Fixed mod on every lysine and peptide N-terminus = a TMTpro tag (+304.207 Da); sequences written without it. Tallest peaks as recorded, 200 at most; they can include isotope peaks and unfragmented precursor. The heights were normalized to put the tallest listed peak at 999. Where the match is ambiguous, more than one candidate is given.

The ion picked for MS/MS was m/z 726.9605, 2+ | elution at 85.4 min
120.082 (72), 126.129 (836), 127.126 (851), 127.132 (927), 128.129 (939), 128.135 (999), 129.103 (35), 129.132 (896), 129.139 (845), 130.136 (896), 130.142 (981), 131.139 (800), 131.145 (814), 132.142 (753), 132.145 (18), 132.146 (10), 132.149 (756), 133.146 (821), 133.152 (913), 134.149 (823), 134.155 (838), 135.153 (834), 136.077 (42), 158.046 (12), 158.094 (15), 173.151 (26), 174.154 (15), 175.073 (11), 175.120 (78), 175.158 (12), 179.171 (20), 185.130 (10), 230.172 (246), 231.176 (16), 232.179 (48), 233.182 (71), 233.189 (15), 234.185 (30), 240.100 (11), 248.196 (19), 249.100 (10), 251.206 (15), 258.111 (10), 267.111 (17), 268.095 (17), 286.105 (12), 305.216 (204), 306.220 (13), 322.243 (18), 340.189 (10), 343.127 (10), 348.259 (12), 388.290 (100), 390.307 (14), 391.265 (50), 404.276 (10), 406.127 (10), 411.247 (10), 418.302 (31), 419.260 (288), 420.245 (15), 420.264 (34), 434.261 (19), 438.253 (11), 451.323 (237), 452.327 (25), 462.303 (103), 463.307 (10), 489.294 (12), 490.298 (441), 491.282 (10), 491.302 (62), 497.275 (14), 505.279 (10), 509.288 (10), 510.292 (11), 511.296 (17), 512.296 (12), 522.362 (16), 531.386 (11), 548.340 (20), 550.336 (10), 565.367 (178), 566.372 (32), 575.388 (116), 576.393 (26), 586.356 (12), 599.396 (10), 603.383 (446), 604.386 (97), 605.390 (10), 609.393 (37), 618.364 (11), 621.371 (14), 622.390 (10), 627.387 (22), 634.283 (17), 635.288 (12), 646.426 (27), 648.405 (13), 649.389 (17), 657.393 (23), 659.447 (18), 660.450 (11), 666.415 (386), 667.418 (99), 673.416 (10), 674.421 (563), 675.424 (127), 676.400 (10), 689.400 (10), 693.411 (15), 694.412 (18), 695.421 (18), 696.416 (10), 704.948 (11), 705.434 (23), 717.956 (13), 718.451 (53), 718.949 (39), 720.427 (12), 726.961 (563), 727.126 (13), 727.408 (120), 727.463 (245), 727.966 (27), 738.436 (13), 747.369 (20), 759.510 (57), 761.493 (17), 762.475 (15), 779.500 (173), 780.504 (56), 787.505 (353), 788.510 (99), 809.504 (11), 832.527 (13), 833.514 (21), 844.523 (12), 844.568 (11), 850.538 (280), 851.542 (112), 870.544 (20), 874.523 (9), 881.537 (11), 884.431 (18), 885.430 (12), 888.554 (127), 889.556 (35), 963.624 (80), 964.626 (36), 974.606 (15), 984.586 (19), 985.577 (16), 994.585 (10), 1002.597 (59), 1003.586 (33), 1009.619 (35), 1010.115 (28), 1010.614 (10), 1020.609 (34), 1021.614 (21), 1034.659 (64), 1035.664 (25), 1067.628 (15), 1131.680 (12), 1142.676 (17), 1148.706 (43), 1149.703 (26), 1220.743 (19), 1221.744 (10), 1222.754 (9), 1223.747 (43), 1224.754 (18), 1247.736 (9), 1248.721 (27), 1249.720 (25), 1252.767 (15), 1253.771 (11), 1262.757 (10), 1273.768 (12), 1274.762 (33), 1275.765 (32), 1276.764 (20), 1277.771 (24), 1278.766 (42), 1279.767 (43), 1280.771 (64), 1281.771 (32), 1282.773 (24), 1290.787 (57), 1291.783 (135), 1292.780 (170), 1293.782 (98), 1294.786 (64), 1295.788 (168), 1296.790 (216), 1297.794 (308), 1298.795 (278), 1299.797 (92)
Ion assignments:
- y1, 451.323
- y2, 565.367
- y3, 666.415
- y4, 779.500
- y5, 850.538
- y6, 963.624
- y7, 1034.659
- b1, 419.260
- b2, 490.298
- b3, 603.383
- b4, 674.421
- b5, 787.505
- b6, 888.554
- b7, 1002.597
- y2-NH3, 548.340
- y3-H2O, 648.405
- y3-NH3, 649.389
- y4-H2O, 761.493
- y4-NH3, 762.475
- y5-H2O, 832.527
- y5-NH3, 833.514
- b3-NH3, 586.356
- b4-NH3, 657.393
- b6-H2O, 870.544
- b7-H2O, 984.586
- a1, 391.265
- a2, 462.303
- a3, 575.388
- a4, 646.426
- a5, 759.510
- a7, 974.606
- prec-H2O(2+), 717.956
- prec-NH3(2+), 718.451
- prec(2+), 726.961
- internal AI, 185.130
- tag ion, 305.216
- reporter, 126.129
- reporter, 127.126
- reporter, 127.132
- reporter, 128.129
- reporter, 128.135
- reporter, 129.132
- reporter, 129.139
- reporter, 130.136
- reporter, 130.142
- reporter, 131.139
- reporter, 131.145
- reporter, 132.142
- reporter, 132.145
- reporter, 132.146
- reporter, 132.149
- reporter, 133.146
- reporter, 133.152
- reporter, 134.149
- reporter, 134.155
- reporter, 135.153
- tag ion 13C, 306.220
- b1 13C, 420.264
- y1 13C, 452.327
- a2 13C, 463.307
- b2 13C, 491.302
- y2 13C, 566.372
- a3 13C, 576.393
- b3 13C, 604.386
- b3 13C2, 605.390
- y3 13C, 667.418
- b4 13C, 675.424
- prec-NH3(2+) 13C, 718.949
- prec(2+) 13C, 727.463
- prec(2+) 13C2, 727.966
- y4 13C, 780.504
- b5 13C, 788.510
- y5 13C, 851.542
- b6 13C, 889.556
- y6 13C, 964.626
- y7 13C, 1035.664
Sequence: NAIAITNK 99%
PTMs: only the fixed ones | Mass error: +7.4 ppm | Intensity explained: 84% | Protein match: Stromal membrane-associated protein 1 (Smap1, Q91VZ6) | Residues: 132-139 | Organism: Mus musculus | Observed mass: 1451.906 Da | Order not fixed by the main ion series: none

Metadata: Taxonomy: Mus musculus. Conditions of this sample: run type: fraction series; material: hippocampus; fraction: 9. Proteins were proteolysed with trypsin. Acquisition details: instrument Orbitrap Exploris 480, fragmentation HCD.